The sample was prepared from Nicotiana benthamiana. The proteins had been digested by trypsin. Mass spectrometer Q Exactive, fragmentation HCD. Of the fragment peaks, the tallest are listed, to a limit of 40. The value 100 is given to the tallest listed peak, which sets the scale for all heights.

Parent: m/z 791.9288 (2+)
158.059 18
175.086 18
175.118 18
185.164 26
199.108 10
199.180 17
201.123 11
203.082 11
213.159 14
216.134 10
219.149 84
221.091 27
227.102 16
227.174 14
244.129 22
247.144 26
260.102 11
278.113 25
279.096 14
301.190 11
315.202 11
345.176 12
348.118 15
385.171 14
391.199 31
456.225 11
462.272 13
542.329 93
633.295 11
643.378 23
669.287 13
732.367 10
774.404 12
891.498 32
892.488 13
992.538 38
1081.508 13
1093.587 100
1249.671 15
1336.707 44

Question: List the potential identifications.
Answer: FVSGVTTTFTPGAGLK
Posterior probability: 0.99

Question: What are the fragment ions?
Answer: y11 (1093.587); y6 (542.329); a2 (219.149); y14 (1336.707); y10 (992.538); y9 (891.498); b4 (391.199); b2 (247.144); y7 (643.378); int. VSG (244.129); y13 (1249.671); int. SGVT (345.176); int. VT (201.123); int. TP (199.108)

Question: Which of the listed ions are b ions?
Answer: b2 and b4.

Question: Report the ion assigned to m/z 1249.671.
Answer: You are looking at y13 at m/z 1249.671, which corresponds to the last 13 residues (GVTTTFTPGAGLK), charge 1+.

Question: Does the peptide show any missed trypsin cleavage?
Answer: No.